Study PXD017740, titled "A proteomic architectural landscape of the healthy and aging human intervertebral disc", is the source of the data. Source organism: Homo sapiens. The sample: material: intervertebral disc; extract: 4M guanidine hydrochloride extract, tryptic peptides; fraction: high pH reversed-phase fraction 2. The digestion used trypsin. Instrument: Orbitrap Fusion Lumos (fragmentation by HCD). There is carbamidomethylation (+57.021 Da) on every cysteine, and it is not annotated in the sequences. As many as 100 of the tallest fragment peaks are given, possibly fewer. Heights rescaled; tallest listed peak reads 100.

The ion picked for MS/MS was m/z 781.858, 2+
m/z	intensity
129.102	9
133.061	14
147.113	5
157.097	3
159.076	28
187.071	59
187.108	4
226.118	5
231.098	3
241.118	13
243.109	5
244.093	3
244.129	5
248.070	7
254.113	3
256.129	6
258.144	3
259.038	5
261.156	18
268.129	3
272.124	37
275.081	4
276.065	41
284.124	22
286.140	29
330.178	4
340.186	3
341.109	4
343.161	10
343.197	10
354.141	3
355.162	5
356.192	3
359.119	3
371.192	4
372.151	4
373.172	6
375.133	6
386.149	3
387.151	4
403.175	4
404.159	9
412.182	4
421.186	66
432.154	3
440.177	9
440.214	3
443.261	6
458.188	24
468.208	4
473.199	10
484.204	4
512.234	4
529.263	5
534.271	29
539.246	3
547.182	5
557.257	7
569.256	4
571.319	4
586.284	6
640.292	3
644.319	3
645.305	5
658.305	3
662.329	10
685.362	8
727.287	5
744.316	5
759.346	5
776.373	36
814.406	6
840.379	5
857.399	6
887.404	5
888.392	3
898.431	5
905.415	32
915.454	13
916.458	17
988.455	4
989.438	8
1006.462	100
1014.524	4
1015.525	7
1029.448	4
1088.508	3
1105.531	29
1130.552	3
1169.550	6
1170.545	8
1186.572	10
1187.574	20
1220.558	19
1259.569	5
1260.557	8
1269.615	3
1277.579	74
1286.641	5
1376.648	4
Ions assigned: no ion series assigned
Peptide candidates: none found